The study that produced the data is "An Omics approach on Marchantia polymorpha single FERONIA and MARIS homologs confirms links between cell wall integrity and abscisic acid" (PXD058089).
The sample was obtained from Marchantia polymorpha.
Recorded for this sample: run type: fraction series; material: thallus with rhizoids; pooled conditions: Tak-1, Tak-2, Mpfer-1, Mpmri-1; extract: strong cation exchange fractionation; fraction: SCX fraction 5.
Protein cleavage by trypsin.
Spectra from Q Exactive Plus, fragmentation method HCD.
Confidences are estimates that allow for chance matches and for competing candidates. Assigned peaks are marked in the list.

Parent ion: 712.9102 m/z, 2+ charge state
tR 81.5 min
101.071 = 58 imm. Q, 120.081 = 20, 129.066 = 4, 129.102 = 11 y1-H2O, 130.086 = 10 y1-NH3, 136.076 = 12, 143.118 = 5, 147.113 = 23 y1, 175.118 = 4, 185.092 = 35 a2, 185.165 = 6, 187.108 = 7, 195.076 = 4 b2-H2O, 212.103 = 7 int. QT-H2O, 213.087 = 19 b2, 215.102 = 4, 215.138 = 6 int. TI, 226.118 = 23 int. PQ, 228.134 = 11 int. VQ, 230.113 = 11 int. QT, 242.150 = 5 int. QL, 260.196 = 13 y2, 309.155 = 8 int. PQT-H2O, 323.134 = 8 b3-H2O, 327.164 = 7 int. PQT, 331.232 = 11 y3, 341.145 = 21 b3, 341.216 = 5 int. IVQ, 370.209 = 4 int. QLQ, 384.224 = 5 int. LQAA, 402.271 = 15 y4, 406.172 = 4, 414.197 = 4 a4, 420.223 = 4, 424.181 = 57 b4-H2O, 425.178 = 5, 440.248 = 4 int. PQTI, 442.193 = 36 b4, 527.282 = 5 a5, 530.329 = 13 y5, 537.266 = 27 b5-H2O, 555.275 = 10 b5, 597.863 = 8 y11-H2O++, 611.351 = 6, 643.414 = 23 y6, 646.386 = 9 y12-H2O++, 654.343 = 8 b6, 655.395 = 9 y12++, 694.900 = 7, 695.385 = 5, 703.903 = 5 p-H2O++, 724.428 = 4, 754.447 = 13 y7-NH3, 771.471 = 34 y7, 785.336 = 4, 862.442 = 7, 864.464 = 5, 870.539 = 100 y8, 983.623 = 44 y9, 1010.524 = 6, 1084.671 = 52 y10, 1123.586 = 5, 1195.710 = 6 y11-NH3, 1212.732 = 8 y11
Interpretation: DPQTIVQLQAALK, 99%
Formula: C63H109N17O20
Calculated monoisotopic mass: 1423.8035 Da
Error: +1.7 ppm
Share of listed intensity explained: 87%
Stretches of unproven order: none